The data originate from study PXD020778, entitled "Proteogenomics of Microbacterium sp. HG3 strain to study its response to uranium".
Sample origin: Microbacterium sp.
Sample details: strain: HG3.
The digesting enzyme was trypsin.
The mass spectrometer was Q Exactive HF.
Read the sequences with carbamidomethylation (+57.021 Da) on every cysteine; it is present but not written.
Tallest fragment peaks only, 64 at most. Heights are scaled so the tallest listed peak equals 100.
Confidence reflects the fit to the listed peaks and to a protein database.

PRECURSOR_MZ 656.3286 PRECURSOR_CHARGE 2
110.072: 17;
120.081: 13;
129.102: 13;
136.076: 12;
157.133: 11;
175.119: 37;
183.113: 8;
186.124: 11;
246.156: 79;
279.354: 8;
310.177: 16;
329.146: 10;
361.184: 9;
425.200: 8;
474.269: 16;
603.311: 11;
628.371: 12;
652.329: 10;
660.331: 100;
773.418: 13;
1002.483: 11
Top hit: (-17.03)-QVVDNLGEIDAR [firm, 99%]
Elemental formula: C55H90N16O21
Bonds covered: 9 of 11
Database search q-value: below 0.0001
Order not fixed by the main ion series: Q1-V3
Assigned peaks: 175.119 (y1+) | 246.156 (y2+) | 361.184 (y3+) | 474.269 (y4+) | 603.311 (y5+) | 660.331 (y6+) | 773.418 (y7+) | 1002.483 (y9+) | 310.177 (b3+) | 425.200 (b4+) | 652.329 (b6+) | 183.113 (a2+) | 329.146 (int VDN)